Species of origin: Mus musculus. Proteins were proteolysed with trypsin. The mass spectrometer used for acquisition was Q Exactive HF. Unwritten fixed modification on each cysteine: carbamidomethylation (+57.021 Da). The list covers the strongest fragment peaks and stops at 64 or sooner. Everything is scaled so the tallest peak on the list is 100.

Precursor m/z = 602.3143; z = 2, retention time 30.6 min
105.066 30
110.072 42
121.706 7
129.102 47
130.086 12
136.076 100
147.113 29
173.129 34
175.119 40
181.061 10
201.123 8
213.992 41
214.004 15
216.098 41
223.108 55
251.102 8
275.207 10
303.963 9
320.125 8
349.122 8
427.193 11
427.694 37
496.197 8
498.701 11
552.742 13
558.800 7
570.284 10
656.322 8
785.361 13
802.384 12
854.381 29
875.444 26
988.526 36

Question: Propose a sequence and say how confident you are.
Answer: SQLDEENLKK, 99%

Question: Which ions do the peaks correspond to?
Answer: 129.102 is y1-H2O, 130.086 is y1-NH3, 147.113 is y1, 216.098 is b2, 275.207 is y2, 558.800 is y9++, 875.444 is y7, 988.526 is y8

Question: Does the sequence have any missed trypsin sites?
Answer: 1: after K9.

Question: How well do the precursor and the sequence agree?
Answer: A theoretical m/z of 602.3144 puts the error at -0.2 ppm.

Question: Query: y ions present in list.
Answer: y1, y2, y7, y8 and y9.